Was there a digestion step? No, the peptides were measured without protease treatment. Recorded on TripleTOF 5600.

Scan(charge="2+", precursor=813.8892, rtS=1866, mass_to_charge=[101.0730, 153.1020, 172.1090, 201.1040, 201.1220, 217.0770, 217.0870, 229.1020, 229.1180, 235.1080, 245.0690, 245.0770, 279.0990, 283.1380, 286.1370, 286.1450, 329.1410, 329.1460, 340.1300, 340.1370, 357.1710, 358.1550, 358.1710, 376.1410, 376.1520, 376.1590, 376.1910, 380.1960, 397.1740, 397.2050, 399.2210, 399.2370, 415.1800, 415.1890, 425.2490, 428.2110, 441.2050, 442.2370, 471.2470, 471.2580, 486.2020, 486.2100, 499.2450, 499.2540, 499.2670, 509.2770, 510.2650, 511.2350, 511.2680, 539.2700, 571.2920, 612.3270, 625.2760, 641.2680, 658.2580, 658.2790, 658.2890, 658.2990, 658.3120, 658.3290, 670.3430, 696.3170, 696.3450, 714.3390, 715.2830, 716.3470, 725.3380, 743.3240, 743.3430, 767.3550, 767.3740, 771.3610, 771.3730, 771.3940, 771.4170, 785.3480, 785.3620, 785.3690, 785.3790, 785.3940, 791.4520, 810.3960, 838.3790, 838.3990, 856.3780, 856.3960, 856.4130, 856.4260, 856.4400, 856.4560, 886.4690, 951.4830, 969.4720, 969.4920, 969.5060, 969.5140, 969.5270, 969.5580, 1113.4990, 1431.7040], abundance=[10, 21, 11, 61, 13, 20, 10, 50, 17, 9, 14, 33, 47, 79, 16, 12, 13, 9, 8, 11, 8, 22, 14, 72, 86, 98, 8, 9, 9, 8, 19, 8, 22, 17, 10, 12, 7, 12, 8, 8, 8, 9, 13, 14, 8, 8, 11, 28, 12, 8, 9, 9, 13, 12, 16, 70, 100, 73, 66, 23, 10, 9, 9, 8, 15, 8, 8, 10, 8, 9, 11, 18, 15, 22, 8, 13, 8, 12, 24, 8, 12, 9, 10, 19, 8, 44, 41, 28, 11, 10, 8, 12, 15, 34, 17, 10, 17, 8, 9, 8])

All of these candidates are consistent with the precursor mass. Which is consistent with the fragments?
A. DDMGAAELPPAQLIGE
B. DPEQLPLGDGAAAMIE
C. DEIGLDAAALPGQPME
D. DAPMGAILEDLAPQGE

C. Tally of matched b and y ions: 0 for A, 0 for B, 11 for C and 0 for D.

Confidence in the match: firm, 99%
What each peak is:
658.2890: y6
376.1520: y3
283.1380: internal PGQ
279.0990: y2
856.4130: b9
969.4920: b10
245.0770: b2
511.2350: internal PGQPM
358.1550: b3
415.1800: b4
838.3990: b9-H2O
771.3730: y7
625.2760: b6-H2O
641.2680: y6-NH3
785.3690: b8
951.4830: b10-H2O
510.2650: b5-H2O
397.1740: b4-H2O
380.1960: internal PGQP
696.3170: b7-H2O
329.1460: internal DAAA
767.3550: b8-H2O
714.3390: b7
486.2020: y4-H2O